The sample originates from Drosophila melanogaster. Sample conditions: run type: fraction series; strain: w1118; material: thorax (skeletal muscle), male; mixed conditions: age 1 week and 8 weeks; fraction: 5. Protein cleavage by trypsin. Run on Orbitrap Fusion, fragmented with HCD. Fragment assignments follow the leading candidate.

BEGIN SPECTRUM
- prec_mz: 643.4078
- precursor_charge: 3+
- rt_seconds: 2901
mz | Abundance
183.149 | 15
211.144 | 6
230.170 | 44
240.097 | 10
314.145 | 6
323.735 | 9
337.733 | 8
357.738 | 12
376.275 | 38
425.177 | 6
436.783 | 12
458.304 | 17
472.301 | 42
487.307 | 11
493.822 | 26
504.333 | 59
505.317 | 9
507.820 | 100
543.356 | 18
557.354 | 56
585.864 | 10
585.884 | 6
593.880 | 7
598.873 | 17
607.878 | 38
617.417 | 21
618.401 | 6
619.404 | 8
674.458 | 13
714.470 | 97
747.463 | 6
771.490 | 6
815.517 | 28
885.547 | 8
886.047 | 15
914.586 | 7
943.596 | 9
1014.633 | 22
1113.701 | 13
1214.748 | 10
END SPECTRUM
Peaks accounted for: 183.15 -> internal-PI-CO, 211.14 -> internal-PI, 230.17 -> cleaved tag, 337.73 -> b2++, 357.74 -> y4++, 376.28 -> y1, 436.78 -> b4++, 472.30 -> b5++, 487.31 -> y2-NH3, 504.33 -> y2, 507.82 -> b6++, 557.35 -> b7++, 598.87 -> b8-H2O++, 607.88 -> b8++, 617.42 -> y3, 674.46 -> b2, 714.47 -> y4, 815.52 -> y5, 914.59 -> y6, 943.60 -> b5, 1014.63 -> b6, 1113.70 -> b7, 1214.75 -> b8
Matches:
1. [+229.1629]-SK[+229.1629]PTAAVTPIQK[+229.1629]	99%
Calculated mass: 1927.2075 Da | Bonds covered: 9 of 11 | Source protein: JIL-1 anchoring and stabilizing protein, isoform A (Jasper, Q9VAA9) | Position in protein: 205-216